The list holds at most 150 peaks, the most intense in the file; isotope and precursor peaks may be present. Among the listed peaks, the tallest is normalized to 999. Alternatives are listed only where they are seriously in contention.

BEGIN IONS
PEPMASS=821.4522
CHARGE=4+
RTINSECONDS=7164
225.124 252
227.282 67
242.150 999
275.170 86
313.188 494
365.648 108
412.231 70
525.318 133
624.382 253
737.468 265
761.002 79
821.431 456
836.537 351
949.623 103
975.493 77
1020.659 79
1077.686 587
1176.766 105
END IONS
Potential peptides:
  LQAFADDLGDAPHKLDIAQSVGALVIVLHQK - good, 90%
Formula: C148H240N40O44; Monoisotopic mass: 3281.7772 Da; Precursor error: +0.8 ppm; Matched intensity: 80%; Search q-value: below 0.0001; Order not shown by the fragments: L1-Q2, F4-V21, Q30-K31
Ion assignments:
- 275.170: y2
- 412.231: y3
- 525.318: y4
- 624.382: y5
- 737.468: y6
- 836.537: y7
- 949.623: y8
- 1020.659: y9
- 1077.686: y10
- 242.150: b2
- 313.188: b3
- 225.124: b2-NH3

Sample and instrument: Source species: Paracoccus denitrificans PD1222. The sample: strain: PD1222; material: cells; time: mid-exponential phase; extract: SDS lysate, tryptic peptides (SP3). Enzyme: trypsin. Acquired on Q Exactive.